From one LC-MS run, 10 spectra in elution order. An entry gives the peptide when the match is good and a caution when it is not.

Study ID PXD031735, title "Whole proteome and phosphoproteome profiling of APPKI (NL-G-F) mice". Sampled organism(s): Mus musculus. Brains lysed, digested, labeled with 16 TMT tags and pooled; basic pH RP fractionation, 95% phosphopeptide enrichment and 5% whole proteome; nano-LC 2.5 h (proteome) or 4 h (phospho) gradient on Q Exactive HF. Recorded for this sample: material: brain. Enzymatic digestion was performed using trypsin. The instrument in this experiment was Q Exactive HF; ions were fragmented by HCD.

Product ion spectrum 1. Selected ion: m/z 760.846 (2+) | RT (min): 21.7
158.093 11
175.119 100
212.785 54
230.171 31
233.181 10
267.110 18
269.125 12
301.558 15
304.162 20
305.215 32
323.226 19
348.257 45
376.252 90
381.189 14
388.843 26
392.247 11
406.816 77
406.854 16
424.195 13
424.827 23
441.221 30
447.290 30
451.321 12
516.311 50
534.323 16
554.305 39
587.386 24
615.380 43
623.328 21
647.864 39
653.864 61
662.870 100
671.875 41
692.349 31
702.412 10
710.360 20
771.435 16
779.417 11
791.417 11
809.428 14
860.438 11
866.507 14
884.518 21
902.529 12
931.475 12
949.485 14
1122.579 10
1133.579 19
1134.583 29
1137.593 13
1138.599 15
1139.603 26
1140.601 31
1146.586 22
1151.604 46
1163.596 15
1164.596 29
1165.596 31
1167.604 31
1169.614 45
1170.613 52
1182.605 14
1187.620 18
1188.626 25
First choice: (tmtpro)-AAS(ph)VSS(ph)LHER, 98%
Modified residues: a TMTpro tag on the N-terminus, phosphorylation on S3 and phosphorylation on S6
Neutral mass: 1519.677 Da
Peak assignments: y1 175.119, y2 304.162, y3 441.221, y4 554.305, b1 376.252, b2 447.290, y1-NH3 158.093, y3-NH3 424.195, y5-H3PO4 623.328, y6-H3PO4 710.360, y7-H3PO4 809.428, b3-H3PO4 516.311, b4-H3PO4 615.380, b5-H3PO4 702.412, a1 348.257, tag ion 305.215

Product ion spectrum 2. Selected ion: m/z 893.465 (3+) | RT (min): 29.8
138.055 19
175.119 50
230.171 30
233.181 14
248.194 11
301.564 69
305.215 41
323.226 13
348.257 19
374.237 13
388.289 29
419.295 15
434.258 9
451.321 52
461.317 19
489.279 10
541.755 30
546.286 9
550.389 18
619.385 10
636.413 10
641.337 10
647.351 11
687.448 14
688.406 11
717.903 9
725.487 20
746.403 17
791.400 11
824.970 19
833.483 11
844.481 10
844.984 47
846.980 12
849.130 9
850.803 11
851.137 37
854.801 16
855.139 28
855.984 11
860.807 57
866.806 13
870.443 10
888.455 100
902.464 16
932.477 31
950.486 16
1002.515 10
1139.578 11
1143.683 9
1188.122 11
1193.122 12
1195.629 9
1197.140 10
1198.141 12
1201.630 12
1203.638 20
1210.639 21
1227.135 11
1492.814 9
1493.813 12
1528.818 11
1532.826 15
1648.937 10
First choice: (tmtpro)-RASS(ph)EDTLNK(tmtpro)PGSASSGVAR, 90%
Modified residues: a TMTpro tag on the N-terminus, phosphorylation on S4 and a TMTpro tag on K10
Neutral mass: 2677.373 Da
Peak assignments: y1 175.119, y5 489.279, y7 647.351, y9 791.400, y10 888.455, y12++ 717.903, y14 1648.937, y14++ 824.970, b1 461.317, b3 619.385, y10-H2O 870.443, b4-H3PO4 688.406, b6-H3PO4 932.477, b10-H3PO4++ 846.980, prec-H3PO4+++ 860.807, tag ion 305.215

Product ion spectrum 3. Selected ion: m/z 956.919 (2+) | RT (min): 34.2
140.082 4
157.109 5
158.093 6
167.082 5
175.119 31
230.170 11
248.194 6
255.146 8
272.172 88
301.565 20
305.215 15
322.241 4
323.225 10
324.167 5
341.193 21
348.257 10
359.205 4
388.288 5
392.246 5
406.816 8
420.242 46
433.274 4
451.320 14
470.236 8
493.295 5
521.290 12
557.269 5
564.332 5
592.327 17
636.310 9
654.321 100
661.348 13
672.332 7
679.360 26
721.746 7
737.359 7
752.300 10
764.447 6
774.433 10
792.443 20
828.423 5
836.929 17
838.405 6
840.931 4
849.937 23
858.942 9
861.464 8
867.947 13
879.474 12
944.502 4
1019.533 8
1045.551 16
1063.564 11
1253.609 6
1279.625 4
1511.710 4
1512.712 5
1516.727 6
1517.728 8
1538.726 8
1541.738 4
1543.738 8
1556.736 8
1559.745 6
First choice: (tmtpro)-DTASLSTT(ph)PSES(ph)PR, 85% / (tmtpro)-DTASLST(ph)TPSES(ph)PR, 5%
The peaks do not settle the modification site.
Modified residues: a TMTpro tag on the N-terminus, phosphorylation on T8 and phosphorylation on S12
Neutral mass: 1911.823 Da
Peak assignments (first sequence): y1 175.119, y2 272.172, y6 752.300, b1 420.242, b2 521.290, b3 592.327, b4 679.360, b5 792.443, b6 879.474, y1-H2O 157.109, y1-NH3 158.093, y2-NH3 255.146, y3-H3PO4 341.193, y4-H3PO4 470.236, y5-H3PO4 557.269, y6-H3PO4 654.321, b4-H2O 661.348, b5-H2O 774.433, b6-H2O 861.464, b8-H3PO4 1063.564, a1 392.246, a2 493.295, a3 564.332, a5 764.447, tag ion 305.215

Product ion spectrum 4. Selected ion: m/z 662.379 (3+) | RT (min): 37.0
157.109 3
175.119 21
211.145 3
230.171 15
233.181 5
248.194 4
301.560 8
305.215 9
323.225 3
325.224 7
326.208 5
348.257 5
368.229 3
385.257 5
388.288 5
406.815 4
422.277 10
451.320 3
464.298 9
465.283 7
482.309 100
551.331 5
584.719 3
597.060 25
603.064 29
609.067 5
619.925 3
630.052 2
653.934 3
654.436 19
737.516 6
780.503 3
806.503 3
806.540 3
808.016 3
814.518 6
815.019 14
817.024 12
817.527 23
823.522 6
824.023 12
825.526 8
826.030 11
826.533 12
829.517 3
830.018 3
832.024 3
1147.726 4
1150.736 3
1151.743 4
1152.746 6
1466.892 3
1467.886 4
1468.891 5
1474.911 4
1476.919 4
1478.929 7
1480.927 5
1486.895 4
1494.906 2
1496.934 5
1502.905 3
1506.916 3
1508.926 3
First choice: (tmtpro)-K(tmtpro)S(ph)K(tmtpro)S(ph)PPLR, 99%
Modified residues: a TMTpro tag on the N-terminus, a TMTpro tag on K1, phosphorylation on S2, a TMTpro tag on K3 and phosphorylation on S4
Neutral mass: 1984.115 Da
Peak assignments: y1 175.119, y3 385.257, y4 482.309, b1 737.516, y1-H2O 157.109, y3-NH3 368.229, y4-H2O 464.298, y4-NH3 465.283, y5-H3PO4 551.331, b2-H3PO4 806.540, b3-H3PO4++ 619.925, b5-H3PO4 1502.905, tag ion 305.215

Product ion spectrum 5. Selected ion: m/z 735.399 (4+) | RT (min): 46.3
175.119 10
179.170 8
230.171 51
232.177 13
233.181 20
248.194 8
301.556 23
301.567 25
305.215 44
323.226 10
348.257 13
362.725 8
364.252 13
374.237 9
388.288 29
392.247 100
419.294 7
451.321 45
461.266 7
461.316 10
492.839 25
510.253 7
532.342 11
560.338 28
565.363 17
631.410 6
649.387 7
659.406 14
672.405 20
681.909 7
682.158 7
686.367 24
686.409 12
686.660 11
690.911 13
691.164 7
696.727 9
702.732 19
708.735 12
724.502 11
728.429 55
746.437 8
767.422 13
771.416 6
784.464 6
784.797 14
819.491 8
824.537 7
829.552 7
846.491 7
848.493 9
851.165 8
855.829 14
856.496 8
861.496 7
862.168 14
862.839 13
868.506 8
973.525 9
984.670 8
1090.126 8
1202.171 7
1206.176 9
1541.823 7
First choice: (tmtpro)-SPAVSPSK(tmtpro)T(ph)S(ph)EDTK(tmtpro)K(tmtpro), 45% / (tmtpro)-SPAVSPS(ph)K(tmtpro)TS(ph)EDTK(tmtpro)K(tmtpro), 25% / (tmtpro)-SPAVS(ph)PSK(tmtpro)TS(ph)EDTK(tmtpro)K(tmtpro), 20%
The peaks do not settle the modification site.
Neutral mass: 2937.567 Da
Peak assignments (first sequence): y1 451.321, y3 984.670, y3++ 492.839, b1 392.247, b3 560.338, b4 659.406, b5 746.437, b8++ 681.909, y6-H3PO4++ 649.387, b5-H2O 728.429, a1 364.252, a3 532.342, a4 631.410, tag ion 305.215

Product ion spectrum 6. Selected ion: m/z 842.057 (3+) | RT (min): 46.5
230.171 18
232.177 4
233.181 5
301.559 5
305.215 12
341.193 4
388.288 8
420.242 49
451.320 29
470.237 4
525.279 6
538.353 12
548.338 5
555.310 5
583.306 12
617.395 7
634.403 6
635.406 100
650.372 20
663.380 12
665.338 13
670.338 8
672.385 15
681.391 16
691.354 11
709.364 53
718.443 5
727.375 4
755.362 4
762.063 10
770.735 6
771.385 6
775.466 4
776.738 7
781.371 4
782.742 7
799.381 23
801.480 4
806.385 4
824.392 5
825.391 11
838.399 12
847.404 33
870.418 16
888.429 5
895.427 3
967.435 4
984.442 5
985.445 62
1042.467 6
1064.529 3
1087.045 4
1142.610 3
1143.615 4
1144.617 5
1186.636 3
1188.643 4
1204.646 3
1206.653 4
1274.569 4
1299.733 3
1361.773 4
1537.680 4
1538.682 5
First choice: (tmtpro)-DYSEADGLS(ph)ERTT(ph)PSK(tmtpro), 80% / (tmtpro)-DYSEADGLSERT(ph)T(ph)PSK(tmtpro), 10% / (tmtpro)-DYSEADGLS(ph)ERT(ph)TPSK(tmtpro), 5%
The peaks do not settle the modification site.
Neutral mass: 2523.149 Da
Peak assignments (first sequence): y1 451.320, y2 538.353, y3 635.406, b1 420.242, b2 583.306, b3 670.338, b4 799.381, b5 870.418, b6 985.445, b7 1042.467, y3-H2O 617.395, y4-H3PO4 718.443, b4-H2O 781.371, b6-H2O 967.435, b11-H3PO4++ 755.362, a2 555.310, a4 771.385, tag ion 305.215

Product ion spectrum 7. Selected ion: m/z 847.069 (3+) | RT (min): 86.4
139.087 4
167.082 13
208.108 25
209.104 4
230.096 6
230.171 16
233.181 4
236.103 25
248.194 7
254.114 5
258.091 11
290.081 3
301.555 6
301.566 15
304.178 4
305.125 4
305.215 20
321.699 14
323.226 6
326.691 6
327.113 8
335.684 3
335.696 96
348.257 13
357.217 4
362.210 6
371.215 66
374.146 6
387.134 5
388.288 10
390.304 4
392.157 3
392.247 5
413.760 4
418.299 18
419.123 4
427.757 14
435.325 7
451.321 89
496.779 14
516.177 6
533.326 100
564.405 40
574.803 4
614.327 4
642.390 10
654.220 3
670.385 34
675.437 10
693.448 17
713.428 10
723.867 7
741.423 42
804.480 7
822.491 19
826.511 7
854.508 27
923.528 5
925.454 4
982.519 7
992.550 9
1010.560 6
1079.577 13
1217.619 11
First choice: [+304.2071]-LDHALSS[+79.9663]PSS[+79.9663]PC[+58.0055]EEIK[+304.2071], 45% / [+304.2071]-LDHALS[+79.9663]SPSS[+79.9663]PC[+58.0055]EEIK[+304.2071], 15% / [+304.2071]-LDHALSS[+79.9663]PS[+79.9663]SPC[+58.0055]EEIK[+304.2071], 15% / [+304.2071]-LDHALSSPS[+79.9663]S[+79.9663]PC[+58.0055]EEIK[+304.2071], 10%
The peaks do not settle the modification site.
Neutral mass: 2538.185 Da
Peak assignments (first sequence): y1 451.321, y2 564.405, y3 693.448, y4 822.491, b1 418.299, b2 533.326, b3 670.385, b3++ 335.696, b4 741.423, b4++ 371.215, b5 854.508, b5++ 427.757, y3-H2O 675.437, y4-H2O 804.480, b3-H2O++ 326.691, b4-H2O++ 362.210, b6-H2O 923.528, b7-H3PO4 1010.560, a1 390.304, a3 642.390, a4 713.428, a5 826.511, internal HA 209.104, tag ion 305.215

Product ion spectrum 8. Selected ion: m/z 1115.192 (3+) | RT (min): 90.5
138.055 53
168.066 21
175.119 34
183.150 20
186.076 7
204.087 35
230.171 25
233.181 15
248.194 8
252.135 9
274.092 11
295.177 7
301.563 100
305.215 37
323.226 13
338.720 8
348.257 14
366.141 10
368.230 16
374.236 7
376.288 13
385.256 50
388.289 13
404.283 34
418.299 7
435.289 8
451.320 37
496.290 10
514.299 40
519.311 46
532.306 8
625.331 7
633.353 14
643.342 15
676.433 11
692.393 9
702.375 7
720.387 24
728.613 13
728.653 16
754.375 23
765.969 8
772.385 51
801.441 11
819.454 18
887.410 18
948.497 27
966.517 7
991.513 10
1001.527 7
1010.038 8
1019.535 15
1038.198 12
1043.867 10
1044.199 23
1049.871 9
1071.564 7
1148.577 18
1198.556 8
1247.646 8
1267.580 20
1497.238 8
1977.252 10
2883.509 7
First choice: (tmtpro)-VDNSVEAEVNSK(tmtpro)S(ph)S(ph)LEDEEEPIR, 50% / (tmtpro)-VDNSVEAEVNS(ph)K(tmtpro)SS(ph)LEDEEEPIR, 35% / (tmtpro)-VDNSVEAEVNS(ph)K(tmtpro)S(ph)SLEDEEEPIR, 10%
The peaks do not settle the modification site.
Neutral mass: 3342.554 Da
Peak assignments (first sequence): y1 175.119, y3 385.256, y4 514.299, y5 643.342, y6 772.385, y7 887.410, b1 404.283, b2 519.311, b3 633.353, b4 720.387, b5 819.454, b6 948.497, b7 1019.535, b8 1148.577, b9 1247.646, y3-NH3 368.230, y4-H2O 496.290, y5-H2O 625.331, y6-H2O 754.375, b4-H2O 702.375, b5-H2O 801.441, b7-H2O 1001.527, a1 376.288, a4 692.393, tag ion 305.215

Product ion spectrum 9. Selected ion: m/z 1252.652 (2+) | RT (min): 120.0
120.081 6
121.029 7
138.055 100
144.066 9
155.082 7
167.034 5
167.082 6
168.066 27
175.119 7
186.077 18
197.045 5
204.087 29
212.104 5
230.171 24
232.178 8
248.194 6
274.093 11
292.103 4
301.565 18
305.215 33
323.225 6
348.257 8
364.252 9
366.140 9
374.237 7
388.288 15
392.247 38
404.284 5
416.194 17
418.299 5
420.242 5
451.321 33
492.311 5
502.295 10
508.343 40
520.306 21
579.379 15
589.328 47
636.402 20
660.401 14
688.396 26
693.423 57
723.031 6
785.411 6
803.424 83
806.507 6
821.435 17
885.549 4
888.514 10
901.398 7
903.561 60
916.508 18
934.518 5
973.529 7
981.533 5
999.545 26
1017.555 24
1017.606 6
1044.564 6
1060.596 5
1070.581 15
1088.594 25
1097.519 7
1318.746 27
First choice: (tmtpro)-SQS(ph)VDITAPGFNPLGGAGK(tmtpro), 98%
Modified residues: a TMTpro tag on the N-terminus, phosphorylation on S3 and a TMTpro tag on K19
Neutral mass: 2503.289 Da
Peak assignments: y1 451.321, y2 508.343, y3 579.379, y4 636.402, y5 693.423, y6 806.507, y7 903.561, y8 1017.606, y11 1318.746, b1 392.247, b2 520.306, b5 901.398, b2-H2O 502.295, b3-H3PO4 589.328, b4-H3PO4 688.396, b5-H3PO4 803.424, b6-H3PO4 916.508, b7-H3PO4 1017.555, b7-H2O 1097.519, b8-H3PO4 1088.594, a1 364.252, a2 492.311, internal PG 155.082, internal NP 212.104, internal PGFN 416.194, imm F 120.081, tag ion 305.215

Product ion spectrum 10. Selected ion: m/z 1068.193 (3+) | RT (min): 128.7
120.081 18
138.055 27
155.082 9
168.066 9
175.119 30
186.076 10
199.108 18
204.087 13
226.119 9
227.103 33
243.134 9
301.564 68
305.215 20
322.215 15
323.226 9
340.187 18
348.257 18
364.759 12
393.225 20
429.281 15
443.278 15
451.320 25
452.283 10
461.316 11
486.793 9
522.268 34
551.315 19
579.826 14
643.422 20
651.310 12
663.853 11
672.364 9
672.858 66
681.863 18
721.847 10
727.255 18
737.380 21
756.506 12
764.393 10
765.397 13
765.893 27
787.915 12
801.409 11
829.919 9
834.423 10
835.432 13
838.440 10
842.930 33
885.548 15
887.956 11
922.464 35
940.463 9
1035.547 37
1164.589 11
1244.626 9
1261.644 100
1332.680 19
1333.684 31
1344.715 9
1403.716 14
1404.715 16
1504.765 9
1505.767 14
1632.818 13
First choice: (tmtpro)-RLS(ph)LESEGANEGATAAPELSALEEAFR, 99%
Modified residues: a TMTpro tag on the N-terminus and phosphorylation on S3
Neutral mass: 3201.557 Da
Peak assignments: y1 175.119, y3 393.225, y4 522.268, y5 651.310, y6 764.393, y7 835.432, y8 922.464, y9 1035.547, y10 1164.589, y11 1261.644, y12 1332.680, y13 1403.716, y14 1504.765, y16 1632.818, b1 461.316, y11-NH3 1244.626, b3-H3PO4 643.422, b3-H3PO4++ 322.215, b4-H3PO4 756.506, b5-H3PO4 885.548, b5-H3PO4++ 443.278, b6-H3PO4++ 486.793, b7-H3PO4++ 551.315, b8-H3PO4++ 579.826, b10-H3PO4++ 672.364, b12-H3PO4++ 765.397, internal PE-CO 199.108, internal PE 227.103, internal LE 243.134, internal PEL 340.187, imm F 120.081, tag ion 305.215, y12 M+1 1333.684, y13 M+1 1404.715, y14 M+1 1505.767